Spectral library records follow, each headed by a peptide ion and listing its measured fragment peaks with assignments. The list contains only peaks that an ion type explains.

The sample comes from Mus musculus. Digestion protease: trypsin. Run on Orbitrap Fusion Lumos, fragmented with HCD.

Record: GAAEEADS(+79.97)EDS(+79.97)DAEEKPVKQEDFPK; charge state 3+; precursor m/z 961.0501
244.1650, 999 = y2+
1087.5752, 902 = y9+
201.0865, 647 = internal AE
391.2337, 529 = y3+
200.1024, 479 = b3+
226.1546, 332 = y2-H2O+
173.0916, 285 = internal AE-CO
330.1313, 269 = internal AEE
891.4557, 245 = y7+
772.9006, 214 = y13++
329.1448, 214 = b4+
922.4399, 200 = y16-H3PO4++
763.3621, 195 = y6+
506.2613, 179 = y4+
259.0920, 170 = internal EE
1215.6610, 161 = y10+
987.4581, 152 = y17-H3PO4++ M+1
864.9226, 148 = y15-H3PO4++
311.1353, 135 = b4-H2O+
258.1078, 133 = internal QE
301.1504, 132 = a4+
608.3444, 127 = y10++
1344.7111, 127 = y11+
635.3016, 108 = y5+
312.1203, 106 = internal AEE-H2O
697.3471, 106 = internal PVKQED
972.5137, 104 = y8-H2O+
440.1775, 102 = b5-H2O+
231.0973, 98 = internal EE-CO
544.2944, 92 = y9++
241.0810, 91 = internal EE-H2O
1069.5721, 85 = y9-H2O+
986.9559, 85 = y17-H3PO4++
Est. probability: 0.99

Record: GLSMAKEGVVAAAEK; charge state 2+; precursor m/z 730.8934
129.1019, 999 = y1-H2O+
258.1449, 939 = b3+
1001.5640, 510 = y10+
744.4278, 483 = y8+
147.1125, 453 = y1+
240.1344, 418 = b3-H2O+
1073.6022, 405 = y11+ M+1
143.1175, 394 = a2+
347.1931, 381 = y3+
171.1125, 351 = b2+
489.2678, 351 = y5+
1072.6031, 345 = y11+
646.3420, 341 = y13++ M+1
645.8425, 329 = y13++
276.1561, 301 = y2+
588.3317, 293 = y6+
418.2289, 290 = y4+
200.1389, 212 = internal AK
201.1229, 197 = internal LS
130.0858, 188 = y1-NH3+
717.3626, 162 = b7+
442.2186, 158 = b5-H2O+
726.4165, 154 = y8-H2O+
460.2253, 151 = b5+
722.3871, 143 = prec-NH3++
973.5250, 134 = b10+ M+1
219.0795, 129 = internal SM
143.0812, 121 = internal AA
972.5202, 120 = b10+
1290.6764, 113 = y13+
432.2292, 111 = a5+
721.8859, 109 = prec-H2O++
201.0864, 106 = internal AE
501.2821, 104 = y10++
1203.6378, 100 = y12+
313.1873, 99 = internal VAAA
191.0843, 95 = internal SM-CO
272.1262, 93 = internal AAE
343.1613, 92 = internal AAAE
329.1811, 88 = y3-H2O+
214.1191, 87 = internal AAA
Est. probability: 0.99